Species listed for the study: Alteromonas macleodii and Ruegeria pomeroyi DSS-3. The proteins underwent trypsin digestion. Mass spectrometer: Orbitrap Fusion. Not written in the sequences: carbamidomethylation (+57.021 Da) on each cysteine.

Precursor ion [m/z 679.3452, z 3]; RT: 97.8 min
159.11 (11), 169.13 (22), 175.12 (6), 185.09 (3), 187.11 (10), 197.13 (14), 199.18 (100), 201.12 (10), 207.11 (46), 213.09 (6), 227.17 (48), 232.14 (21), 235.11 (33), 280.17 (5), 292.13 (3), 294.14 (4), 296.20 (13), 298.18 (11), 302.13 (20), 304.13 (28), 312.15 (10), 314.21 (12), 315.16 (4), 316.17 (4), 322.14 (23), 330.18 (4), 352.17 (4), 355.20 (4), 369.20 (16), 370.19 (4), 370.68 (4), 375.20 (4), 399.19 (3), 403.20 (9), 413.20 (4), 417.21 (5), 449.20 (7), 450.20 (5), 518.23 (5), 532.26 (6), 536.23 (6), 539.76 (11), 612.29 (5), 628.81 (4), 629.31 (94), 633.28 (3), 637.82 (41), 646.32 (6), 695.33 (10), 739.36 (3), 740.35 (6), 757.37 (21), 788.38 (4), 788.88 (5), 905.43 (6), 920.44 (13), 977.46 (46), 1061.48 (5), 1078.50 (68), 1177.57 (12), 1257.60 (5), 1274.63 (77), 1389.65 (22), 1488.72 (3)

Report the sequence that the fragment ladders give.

At charge 3+, a precursor m/z of 679.3452 gives a neutral mass of 2035.014 Da.

From a start of water plus a proton (19.018), the y ions read from the C-terminal end:
y1 175.12: +156.10 = R
y2 232.14: +57.02 = G
y3 369.20: +137.06 = H
y4 532.26: +163.06 = Y
y5 629.31: +97.05 = P
y6 757.37: +128.06 = Q
y7 920.44: +163.07 = Y
y8 977.46: +57.02 = G
y9 1078.50: +101.04 = T
y10 1177.57: +99.07 = V
y11 1274.63: +97.06 = P
y12 1389.65: +115.02 = D
y13 1488.72: +99.07 = V
Gap between the last y ion and the whole peptide (MH+): 547.30 = residues left unassigned

b series from the N-terminal end, starting value H+ (1.007):
b2 227.17: +226.16 = tentatively L/I + L/I
b3 314.21: +87.04 = S

Given the precursor mass, the b ion at 314.21 and the y ion at 1488.72 break bonds that are 234.10 apart: possibly A + Y, or F + S, or H + P (order not shown)

Together the steps give {226.16}S{234.10}VDPVTGYQPYHGR, with each open stretch written as its mass.

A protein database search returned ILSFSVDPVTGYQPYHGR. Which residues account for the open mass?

226.16: IL, 226.168 by calculation
234.10: FS, 234.100 by calculation
Its calculated mass is 2035.016 Da, and the precursor gives 2035.014.

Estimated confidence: firm, 99%
Peak labels:
199.18: a2+
629.31: y5+
1274.63: y11+
1078.50: y9+
227.17: b2+
207.11: int SF-CO
977.46: y8+
637.82: y11++
235.11: int SF
304.13: int SFS-H2O
322.14: int SFS
169.13: int PV-CO
1389.65: y12+
232.14: y2+
757.37: y6+
302.13: int SVD
369.20: y3+
197.13: int PV
920.44: y7+
296.20: b3-H2O+
314.21: b3+
1177.57: y10+
159.11: int SV-CO
298.18: int PVT
539.76: y9++
312.15: int VDP
187.11: int SV
201.12: int LS
695.33: y12++
449.20: int FSVD
646.32: int PVTGYQ
740.35: y6-NH3+
213.09: int DP
532.26: y4+
175.12: y1+
905.43: y16++
280.17: int PVT-H2O
612.29: y5-NH3+
788.88: y14++ isotope
450.20: int TGYQ
1061.48: y9-NH3+
1257.60: y11-NH3+
628.81: y11-H2O++
788.38: y14++
413.20: int DPVT
352.17: y3-NH3+
355.20: int PVTG
315.16: y5++
370.68: y6-NH3++
399.19: int SVDP
292.13: int YQ
1488.72: y13+
185.09: int DP-CO